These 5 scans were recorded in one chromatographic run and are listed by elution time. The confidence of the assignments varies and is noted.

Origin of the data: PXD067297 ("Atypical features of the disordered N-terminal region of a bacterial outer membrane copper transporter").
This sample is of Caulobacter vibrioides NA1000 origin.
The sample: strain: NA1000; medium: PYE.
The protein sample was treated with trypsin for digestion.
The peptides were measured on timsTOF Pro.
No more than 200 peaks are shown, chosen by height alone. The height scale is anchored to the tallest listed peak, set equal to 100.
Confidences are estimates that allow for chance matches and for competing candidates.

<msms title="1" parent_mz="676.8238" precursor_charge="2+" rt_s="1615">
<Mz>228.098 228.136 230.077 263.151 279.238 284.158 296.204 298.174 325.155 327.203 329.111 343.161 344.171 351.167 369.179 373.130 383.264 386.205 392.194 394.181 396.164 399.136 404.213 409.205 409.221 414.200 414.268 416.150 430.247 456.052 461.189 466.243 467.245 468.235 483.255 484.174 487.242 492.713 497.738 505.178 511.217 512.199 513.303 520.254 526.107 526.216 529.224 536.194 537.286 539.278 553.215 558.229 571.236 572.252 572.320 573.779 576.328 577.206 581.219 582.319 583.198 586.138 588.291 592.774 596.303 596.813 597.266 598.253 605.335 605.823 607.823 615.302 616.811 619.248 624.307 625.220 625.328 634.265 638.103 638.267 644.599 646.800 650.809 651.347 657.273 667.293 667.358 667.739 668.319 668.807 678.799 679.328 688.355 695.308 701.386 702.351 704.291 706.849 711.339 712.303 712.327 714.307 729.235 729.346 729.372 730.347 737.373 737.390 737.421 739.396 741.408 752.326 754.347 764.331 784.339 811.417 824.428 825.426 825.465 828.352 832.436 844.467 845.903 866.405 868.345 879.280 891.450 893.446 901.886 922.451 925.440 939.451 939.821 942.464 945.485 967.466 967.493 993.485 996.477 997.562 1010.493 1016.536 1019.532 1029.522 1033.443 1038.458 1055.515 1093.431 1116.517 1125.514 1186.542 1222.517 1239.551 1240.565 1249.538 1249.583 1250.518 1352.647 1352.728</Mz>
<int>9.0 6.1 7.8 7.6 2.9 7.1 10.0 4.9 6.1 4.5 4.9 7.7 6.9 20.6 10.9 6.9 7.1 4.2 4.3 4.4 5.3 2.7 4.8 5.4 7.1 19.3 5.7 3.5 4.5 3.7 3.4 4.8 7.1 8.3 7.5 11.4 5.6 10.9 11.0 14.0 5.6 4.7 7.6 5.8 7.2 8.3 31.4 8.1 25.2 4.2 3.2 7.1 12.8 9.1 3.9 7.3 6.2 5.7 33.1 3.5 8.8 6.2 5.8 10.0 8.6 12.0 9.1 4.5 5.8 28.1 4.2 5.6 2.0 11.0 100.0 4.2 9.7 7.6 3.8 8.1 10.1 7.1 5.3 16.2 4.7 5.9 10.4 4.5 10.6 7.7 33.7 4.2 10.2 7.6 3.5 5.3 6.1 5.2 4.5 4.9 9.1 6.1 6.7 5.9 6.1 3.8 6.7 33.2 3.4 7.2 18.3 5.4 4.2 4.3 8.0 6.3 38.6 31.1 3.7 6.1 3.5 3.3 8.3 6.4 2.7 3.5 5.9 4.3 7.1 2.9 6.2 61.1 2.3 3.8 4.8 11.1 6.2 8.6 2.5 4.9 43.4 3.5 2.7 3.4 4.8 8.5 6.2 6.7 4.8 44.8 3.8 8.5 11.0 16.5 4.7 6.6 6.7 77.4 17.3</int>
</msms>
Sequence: LNDAN(deam)SLSAGFSR
P(correct): 0.99
Measured neutral mass: 1351.633 Da
Fragment annotation: b2 228.136 | b3-H2O 325.155 | b3 343.161 | a4 386.205 | y3-NH3 392.194 | y3 409.221 | b4 414.200 | y4 466.243 | b5-H2O 511.217 | b5-NH3 512.199 | y5-NH3 520.254 | b5 529.224 | y5 537.286 | b6-H2O 598.253 | y6 624.307 | precursor-NH3++ 668.319 | b7-H2O 711.339 | b7-NH3 712.327 | b7 729.346 | b7 isotope 730.347 | y7 737.390 | y8 824.428 | y8 isotope 825.426 | y9 939.451 | y10 1010.493 | y11 1125.514 | y12-NH3 1222.517 | y12 1239.551 | y12 isotope 1240.565 | precursor 1352.647

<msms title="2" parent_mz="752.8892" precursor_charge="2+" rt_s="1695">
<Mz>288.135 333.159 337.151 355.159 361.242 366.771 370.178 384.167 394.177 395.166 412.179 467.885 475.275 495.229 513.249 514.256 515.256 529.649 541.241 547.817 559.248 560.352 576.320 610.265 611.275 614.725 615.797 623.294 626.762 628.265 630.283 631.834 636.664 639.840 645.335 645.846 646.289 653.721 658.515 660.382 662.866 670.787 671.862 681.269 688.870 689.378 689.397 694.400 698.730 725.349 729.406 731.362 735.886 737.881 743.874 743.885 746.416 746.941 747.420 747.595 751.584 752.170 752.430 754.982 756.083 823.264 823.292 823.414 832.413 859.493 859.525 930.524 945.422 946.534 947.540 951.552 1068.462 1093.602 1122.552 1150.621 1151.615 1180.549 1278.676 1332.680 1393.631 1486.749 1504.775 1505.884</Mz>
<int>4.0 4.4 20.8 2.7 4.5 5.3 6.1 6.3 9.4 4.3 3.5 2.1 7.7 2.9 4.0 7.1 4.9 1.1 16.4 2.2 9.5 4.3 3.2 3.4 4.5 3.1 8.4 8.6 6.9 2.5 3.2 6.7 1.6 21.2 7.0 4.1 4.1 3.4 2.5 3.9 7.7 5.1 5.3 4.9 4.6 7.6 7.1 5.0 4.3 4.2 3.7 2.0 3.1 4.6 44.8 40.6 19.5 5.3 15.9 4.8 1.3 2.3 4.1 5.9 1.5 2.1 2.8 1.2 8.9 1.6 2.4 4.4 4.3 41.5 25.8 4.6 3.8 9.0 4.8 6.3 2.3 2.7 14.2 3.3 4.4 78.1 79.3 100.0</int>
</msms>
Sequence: EPQGFSLGEISK(cam)R
P(correct): 0.70
Measured neutral mass: 1503.764 Da
Fragment annotation: b3-H2O 337.151 | b3 355.159 | b4-H2O 394.177 | b4 412.179 | b5-H2O 541.241 | b5 559.248 | y4 560.352 | b6-H2O 628.265 | y11++ 639.840 | b6 646.289 | y5 689.397 | precursor-H2O++ 743.885 | y6 746.416 | y6 isotope 747.420 | y7 859.493 | b9 945.422 | y8 946.534 | y8 isotope 947.540 | y9 1093.602 | y10 1150.621 | y10 isotope 1151.615 | y11 1278.676 | precursor 1504.775

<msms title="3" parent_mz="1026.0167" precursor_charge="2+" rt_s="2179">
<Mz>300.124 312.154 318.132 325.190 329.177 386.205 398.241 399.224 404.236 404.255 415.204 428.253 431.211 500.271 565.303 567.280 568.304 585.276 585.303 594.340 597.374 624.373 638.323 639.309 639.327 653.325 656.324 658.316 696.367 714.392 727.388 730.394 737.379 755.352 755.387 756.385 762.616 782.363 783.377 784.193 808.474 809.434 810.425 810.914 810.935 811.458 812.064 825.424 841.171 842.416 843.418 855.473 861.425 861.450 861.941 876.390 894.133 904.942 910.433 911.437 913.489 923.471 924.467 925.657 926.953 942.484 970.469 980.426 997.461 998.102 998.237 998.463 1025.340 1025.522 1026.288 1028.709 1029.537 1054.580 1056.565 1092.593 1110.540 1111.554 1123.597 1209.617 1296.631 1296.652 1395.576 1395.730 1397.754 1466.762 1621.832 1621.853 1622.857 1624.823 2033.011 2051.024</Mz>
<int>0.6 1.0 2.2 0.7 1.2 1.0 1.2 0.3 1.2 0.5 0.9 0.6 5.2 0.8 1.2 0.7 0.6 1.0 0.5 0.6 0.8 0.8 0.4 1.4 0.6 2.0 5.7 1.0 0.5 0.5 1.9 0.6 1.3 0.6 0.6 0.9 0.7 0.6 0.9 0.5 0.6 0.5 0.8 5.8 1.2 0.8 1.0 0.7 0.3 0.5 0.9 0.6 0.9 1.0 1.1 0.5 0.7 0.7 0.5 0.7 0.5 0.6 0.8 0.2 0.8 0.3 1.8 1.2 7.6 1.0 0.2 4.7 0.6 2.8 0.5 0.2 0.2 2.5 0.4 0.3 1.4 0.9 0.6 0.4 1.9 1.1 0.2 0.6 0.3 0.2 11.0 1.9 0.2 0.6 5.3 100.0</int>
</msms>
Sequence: LSETPGAVSVISQESYIN(deam)R
P(correct): 0.65
Also possible: LSETPGAVSVISQ(deam)ESYINR [0.10]
Measured neutral mass: 2050.019 Da
Fragment annotation under the best match: b3-H2O 312.154 | int SET 318.132 | int PGAV 325.190 | y3-NH3 386.205 | int VISQ 428.253 | b4 431.211 | b6-H2O 567.280 | y5 653.325 | b7 656.324 | b8-H2O 737.379 | b8 755.387 | y6 782.363 | y15++ 810.914 | b9 842.416 | y7 910.433 | y8-NH3 980.426 | y8 997.461 | y8 isotope 998.463 | b11 1054.580 | y9 1110.540 | b12-H2O 1123.597 | y10 1209.617 | y11 1296.652 | y13 1466.762 | precursor 2051.024

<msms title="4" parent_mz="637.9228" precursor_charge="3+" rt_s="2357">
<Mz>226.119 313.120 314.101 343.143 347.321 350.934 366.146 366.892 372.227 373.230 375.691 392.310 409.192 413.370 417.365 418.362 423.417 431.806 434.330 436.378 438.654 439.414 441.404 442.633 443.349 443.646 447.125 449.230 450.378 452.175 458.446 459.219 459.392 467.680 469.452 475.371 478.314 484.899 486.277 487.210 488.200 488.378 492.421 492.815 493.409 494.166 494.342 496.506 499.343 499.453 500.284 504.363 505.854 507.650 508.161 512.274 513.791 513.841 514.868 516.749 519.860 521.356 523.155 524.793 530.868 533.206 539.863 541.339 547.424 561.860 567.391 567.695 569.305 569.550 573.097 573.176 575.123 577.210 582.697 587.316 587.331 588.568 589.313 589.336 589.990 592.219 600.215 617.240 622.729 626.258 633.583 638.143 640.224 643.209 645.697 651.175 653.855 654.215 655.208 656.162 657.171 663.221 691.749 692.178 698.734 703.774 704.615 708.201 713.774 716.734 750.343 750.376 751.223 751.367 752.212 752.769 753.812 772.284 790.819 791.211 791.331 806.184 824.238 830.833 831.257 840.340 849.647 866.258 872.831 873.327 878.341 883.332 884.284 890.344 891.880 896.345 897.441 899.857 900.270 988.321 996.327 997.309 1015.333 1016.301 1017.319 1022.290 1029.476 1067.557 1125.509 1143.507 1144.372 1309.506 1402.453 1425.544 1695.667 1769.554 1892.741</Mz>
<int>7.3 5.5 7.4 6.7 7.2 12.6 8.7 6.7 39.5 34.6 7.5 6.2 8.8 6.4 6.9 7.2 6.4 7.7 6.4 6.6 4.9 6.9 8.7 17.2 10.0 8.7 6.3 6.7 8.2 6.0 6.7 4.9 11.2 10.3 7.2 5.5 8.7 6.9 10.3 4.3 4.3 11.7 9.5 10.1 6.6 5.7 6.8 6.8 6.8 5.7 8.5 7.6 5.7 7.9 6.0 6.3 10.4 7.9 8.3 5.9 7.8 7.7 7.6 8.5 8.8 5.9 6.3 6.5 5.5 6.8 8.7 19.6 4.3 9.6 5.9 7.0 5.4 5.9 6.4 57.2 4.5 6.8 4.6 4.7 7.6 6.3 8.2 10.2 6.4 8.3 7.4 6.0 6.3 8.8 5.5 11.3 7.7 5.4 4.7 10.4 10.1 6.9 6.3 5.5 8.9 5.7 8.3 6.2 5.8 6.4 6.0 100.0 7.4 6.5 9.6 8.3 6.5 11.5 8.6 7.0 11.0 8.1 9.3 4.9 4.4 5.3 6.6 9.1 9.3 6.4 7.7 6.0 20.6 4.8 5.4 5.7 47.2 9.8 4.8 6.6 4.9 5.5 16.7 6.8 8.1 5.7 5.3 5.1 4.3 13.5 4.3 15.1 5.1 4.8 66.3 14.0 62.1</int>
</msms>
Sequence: NTDGVDLDM(ox)FYSQPQK plus a calcium ion in place of two protons (+37.947 Da), site not determined
P(correct): 0.40
Measured neutral mass: 1910.747 Da
Fragment annotation: b3-H2O 313.120 | b3-NH3 314.101 | y3 372.227 | y6++ 375.691 | y7++ 449.230 | a5 459.219 | b5 487.210 | y4 500.284 | y5-H2O 569.305 | y5 587.316 | y6 750.376 | y12-H2O++ 753.812 | y13++ 791.331 | y14-NH3++ 840.340 | y7 897.441 | b9-H2O 997.309 | b9 1015.333 | b10-H2O 1144.372 | y11 1425.544

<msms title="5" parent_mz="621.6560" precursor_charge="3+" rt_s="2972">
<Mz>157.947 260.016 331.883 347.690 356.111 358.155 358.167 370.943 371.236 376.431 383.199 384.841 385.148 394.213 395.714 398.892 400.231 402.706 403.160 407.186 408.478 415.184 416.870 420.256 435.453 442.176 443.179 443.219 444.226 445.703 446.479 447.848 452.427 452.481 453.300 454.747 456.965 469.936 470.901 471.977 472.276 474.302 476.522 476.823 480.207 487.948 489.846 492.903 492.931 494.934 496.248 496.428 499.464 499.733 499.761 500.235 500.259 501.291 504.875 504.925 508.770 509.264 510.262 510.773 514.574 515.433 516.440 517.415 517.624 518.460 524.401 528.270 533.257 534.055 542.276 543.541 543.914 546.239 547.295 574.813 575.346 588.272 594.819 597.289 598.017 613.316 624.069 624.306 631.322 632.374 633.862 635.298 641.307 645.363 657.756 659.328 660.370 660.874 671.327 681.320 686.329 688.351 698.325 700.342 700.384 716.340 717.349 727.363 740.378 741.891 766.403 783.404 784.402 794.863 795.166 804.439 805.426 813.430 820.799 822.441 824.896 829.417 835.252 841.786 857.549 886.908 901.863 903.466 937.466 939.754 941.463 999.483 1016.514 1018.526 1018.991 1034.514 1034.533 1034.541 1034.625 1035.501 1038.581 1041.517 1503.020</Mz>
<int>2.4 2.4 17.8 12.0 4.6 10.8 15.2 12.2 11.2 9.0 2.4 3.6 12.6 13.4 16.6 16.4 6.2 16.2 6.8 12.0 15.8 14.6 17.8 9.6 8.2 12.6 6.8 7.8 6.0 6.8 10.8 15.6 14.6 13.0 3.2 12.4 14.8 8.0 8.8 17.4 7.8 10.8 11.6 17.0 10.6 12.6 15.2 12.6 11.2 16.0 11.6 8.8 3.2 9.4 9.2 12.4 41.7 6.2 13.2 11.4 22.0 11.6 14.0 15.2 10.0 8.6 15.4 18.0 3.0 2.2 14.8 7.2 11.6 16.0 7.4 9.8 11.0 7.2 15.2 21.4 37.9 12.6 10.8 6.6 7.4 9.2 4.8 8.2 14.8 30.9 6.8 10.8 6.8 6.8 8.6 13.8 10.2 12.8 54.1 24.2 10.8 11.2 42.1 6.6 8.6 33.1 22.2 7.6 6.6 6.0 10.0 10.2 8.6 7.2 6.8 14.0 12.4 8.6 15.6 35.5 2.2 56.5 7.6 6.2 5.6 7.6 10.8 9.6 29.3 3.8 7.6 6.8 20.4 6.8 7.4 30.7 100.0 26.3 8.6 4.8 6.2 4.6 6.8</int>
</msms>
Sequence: TSLEDLGLPDW(kyn)GTLSVR
P(correct): 0.90
Measured neutral mass: 1861.946 Da
Fragment annotation: int PDW(kyn) 403.160 | y4 474.302 | y9-H2O++ 508.770 | b5 546.239 | y5 575.346 | a6 631.322 | y6 632.374 | b6-H2O 641.307 | b6 659.328 | a7 688.351 | b7-H2O 698.325 | b7 716.340 | b7 isotope 717.349 | y7-H2O 804.439 | y7-NH3 805.426 | y7 822.441 | b8 829.417 | y8 937.466 | y9-H2O 1016.514 | y9 1034.533 | b10 1041.517